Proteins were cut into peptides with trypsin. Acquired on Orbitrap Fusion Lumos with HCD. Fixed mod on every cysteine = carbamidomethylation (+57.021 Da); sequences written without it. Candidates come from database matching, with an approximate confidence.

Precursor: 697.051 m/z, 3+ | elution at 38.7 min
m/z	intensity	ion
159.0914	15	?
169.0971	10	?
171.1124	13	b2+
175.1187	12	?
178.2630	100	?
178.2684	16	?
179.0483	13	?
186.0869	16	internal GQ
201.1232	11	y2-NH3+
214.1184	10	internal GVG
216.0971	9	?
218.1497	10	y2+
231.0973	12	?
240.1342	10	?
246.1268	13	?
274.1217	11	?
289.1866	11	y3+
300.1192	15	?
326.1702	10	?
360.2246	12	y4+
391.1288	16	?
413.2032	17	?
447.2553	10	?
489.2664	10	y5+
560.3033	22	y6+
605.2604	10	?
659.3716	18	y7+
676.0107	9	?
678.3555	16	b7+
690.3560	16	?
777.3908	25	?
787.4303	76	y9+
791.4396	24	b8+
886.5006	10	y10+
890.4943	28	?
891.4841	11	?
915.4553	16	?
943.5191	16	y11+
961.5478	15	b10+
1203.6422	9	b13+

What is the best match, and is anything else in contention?
IGGDVHVLVAGQGVGAVAEAAAK (99%)

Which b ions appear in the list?
b2, b7, b8, b10 and b13.

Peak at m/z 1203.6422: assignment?
The m/z 1203.6422 peak is b13+, meaning the first 13 residues (IGGDVHVLVAGQG), charge 1+.

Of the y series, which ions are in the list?
y2, y3, y4, y5, y6, y7, y9, y10 and y11.

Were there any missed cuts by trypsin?
There are none.